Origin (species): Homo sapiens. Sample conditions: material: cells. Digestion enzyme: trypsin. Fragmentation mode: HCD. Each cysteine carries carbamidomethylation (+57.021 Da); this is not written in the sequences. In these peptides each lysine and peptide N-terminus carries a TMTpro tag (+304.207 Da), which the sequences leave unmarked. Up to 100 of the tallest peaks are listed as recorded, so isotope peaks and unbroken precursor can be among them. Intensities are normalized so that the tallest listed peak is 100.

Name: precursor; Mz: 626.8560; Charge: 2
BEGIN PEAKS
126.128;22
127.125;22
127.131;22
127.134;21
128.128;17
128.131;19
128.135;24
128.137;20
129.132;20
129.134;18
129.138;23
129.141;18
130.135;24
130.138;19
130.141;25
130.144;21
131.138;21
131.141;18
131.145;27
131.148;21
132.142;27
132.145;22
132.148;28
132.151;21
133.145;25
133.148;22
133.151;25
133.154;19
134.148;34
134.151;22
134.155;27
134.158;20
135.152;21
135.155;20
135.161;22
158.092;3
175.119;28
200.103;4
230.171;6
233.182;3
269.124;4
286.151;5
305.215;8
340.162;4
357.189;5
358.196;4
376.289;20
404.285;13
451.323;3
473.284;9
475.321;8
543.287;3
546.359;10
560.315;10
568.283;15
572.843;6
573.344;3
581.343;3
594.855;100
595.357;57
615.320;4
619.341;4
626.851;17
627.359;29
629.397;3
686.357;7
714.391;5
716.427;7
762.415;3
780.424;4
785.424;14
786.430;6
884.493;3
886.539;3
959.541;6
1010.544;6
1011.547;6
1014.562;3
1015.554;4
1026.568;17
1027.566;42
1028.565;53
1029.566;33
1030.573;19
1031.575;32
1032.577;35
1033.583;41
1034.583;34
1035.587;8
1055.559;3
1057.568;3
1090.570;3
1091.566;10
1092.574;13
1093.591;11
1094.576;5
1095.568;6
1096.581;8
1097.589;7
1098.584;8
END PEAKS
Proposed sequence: VAAM(+15.99)SVAQR [99%]
Chemical formula: C46[13C]7H94N14[15N]2O16S
Intensity explained: 68%
Bonds covered: 6 of 8
Source protein: ATP-dependent RNA helicase DHX15 (DHX15, O43143)
Residues: 196-204
Species: Homo sapiens
Observed mass: 1251.697 Da
Order not fixed by the main ion series: V6-Q8
Peak identities:
tag reporter 126.128
tag reporter 127.125
tag reporter 127.131
tag reporter 127.134
tag reporter 128.128
tag reporter 128.131
tag reporter 128.135
tag reporter 128.137
tag reporter 129.132
tag reporter 129.134
tag reporter 129.138
tag reporter 129.141
tag reporter 130.135
tag reporter 130.138
tag reporter 130.141
tag reporter 130.144
tag reporter 131.138
tag reporter 131.141
tag reporter 131.145
tag reporter 131.148
tag reporter 132.142
tag reporter 132.145
tag reporter 132.148
tag reporter 132.151
tag reporter 133.145
tag reporter 133.148
tag reporter 133.151
tag reporter 133.154
tag reporter 134.148
tag reporter 134.151
tag reporter 134.155
tag reporter 134.158
tag reporter 135.152
tag reporter 135.155
tag reporter 135.161
y1-NH3 158.092
y1 175.119
y2-NH3 286.151
cleaved tag 305.215
y3-NH3 357.189
a1 376.289
b1 404.285
y4 473.284
b2 475.321
y5-NH3 543.287
b3 546.359
y5 560.315
precursor-CH4SO 2+ 594.855
precursor-CH4SO 2+ isotope 595.357
precursor 2+ 626.851
b4-CH4SO 629.397
y7-CH4SO 714.391
b5-CH4SO 716.427
b5-H2O 762.415
b5 780.424
y8-CH4SO 785.424
y8-CH4SO isotope 786.430